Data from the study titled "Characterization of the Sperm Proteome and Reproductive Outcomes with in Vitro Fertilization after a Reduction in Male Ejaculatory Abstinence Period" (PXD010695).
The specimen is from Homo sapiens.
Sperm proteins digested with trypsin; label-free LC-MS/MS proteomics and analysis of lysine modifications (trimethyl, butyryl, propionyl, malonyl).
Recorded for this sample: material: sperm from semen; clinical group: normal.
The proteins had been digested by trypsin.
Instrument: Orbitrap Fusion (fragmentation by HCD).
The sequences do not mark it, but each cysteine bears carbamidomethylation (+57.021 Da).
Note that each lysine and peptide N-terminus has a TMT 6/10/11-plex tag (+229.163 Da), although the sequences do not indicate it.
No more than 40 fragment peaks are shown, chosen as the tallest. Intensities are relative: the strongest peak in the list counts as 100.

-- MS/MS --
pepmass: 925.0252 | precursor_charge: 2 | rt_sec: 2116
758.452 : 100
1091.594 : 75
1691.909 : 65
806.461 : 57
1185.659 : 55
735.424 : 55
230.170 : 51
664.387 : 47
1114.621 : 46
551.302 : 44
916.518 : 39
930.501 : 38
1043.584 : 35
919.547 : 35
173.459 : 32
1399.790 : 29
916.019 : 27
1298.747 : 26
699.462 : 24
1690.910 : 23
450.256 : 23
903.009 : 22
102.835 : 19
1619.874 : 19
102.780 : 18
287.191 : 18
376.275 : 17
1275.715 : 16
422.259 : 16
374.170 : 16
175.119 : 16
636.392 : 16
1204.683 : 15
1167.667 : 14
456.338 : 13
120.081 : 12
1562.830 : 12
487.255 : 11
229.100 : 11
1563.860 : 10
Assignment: GYTLAALGDLAQTLGR (almost certain)
Molecular formula: C79[13C]4H138N21[15N]O25
Calculated mass: 1848.0308 Da
Mass error: +2.7 ppm
Bond coverage: 11 of 15
Source protein: Zinc finger HIT domain-containing protein 2 (ZNHIT2, Q9UHR6)
Residues: 304-319
Precursor neutral mass: 1848.036 Da
Peak assignments:
ion	m/z
y1	175.12
whole tag	230.17
b1	287.19
a2	422.26
b2	450.26
b3	551.30
a4	636.39
b4	664.39
b5	735.42
y7	758.45
b6	806.46
parent-H2O 2+	916.02
parent-H2O 2+ 13C	916.52
b7	919.55
y9	930.50
y10	1043.58
b9	1091.59
y11	1114.62
y12	1185.66
b10	1204.68
b11	1275.72
y13	1298.75
y14	1399.79